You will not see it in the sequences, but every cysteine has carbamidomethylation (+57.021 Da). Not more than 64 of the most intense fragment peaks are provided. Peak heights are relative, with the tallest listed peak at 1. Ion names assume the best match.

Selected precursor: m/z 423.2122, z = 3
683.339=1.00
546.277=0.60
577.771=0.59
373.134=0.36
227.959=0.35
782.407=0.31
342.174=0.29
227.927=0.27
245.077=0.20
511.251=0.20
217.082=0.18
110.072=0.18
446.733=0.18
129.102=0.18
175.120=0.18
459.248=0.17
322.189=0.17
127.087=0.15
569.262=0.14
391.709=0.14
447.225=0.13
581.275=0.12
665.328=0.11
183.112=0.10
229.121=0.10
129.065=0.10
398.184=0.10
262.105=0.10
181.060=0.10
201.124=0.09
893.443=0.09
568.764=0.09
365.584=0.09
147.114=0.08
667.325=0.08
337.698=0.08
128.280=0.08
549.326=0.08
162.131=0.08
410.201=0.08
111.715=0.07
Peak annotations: y1 175.12; y2 322.19; y3 459.25; y4 546.28; y5 683.34; y5^2+ 342.17; y6 782.41; y6^2+ 391.71; y9^2+ 577.77; b2 229.12; y5-H2O 665.33; y7-NH3 893.44; y7-H2O^2+ 446.73; y7-NH3^2+ 447.23; y8-H2O^2+ 511.25; y9-H2O^2+ 568.76; y9-NH3^2+ 569.26; a2 201.12; int. DE-CO 217.08; int. DE 245.08; int. DEQ 373.13; H immonium 110.07
Matches:
1) IDEQVHSHFR 99%
Modified residues: none
Molecular formula: C55H82N18O17
Intensity explained: 71%
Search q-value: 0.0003
Measured neutral mass: 1266.615 Da

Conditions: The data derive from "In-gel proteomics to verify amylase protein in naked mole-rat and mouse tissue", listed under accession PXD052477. The study's record names Mus musculus and Heterocephalus glaber. The sample: extract: in-gel tryptic digest. The proteins were cleaved with trypsin. Instrument: Orbitrap Exploris 480; fragmentation: HCD.